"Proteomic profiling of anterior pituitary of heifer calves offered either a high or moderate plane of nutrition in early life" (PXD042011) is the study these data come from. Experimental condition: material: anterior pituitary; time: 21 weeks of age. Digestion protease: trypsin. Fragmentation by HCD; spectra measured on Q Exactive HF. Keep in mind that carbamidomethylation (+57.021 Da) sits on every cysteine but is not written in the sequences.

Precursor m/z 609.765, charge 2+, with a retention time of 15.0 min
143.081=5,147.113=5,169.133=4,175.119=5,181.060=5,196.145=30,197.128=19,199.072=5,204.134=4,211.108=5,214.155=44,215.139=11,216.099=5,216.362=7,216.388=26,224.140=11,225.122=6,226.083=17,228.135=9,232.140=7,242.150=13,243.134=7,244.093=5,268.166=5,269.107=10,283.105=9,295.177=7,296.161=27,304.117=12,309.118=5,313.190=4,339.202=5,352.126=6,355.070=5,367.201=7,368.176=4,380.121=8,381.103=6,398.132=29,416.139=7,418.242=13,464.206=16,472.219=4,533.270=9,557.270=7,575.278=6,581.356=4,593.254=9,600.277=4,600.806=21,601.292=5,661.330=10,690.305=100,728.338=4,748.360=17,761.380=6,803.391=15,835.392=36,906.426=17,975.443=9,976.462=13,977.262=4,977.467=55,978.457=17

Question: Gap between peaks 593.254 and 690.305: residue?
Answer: Difference 97.051, in line with proline (P) (residue mass 97.053).

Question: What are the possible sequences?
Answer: ENGDLPESSRD 99%

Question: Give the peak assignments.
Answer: a2 (216.10), b2-H2O (226.08), b2 (244.09), b3-H2O (283.11), b4-H2O (398.13), b4 (416.14), y4 (464.21), internal-PESSR (557.27), y5 (593.25), y6 (690.31), y7 (803.39), y9 (975.44)

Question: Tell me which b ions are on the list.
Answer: b2 and b4.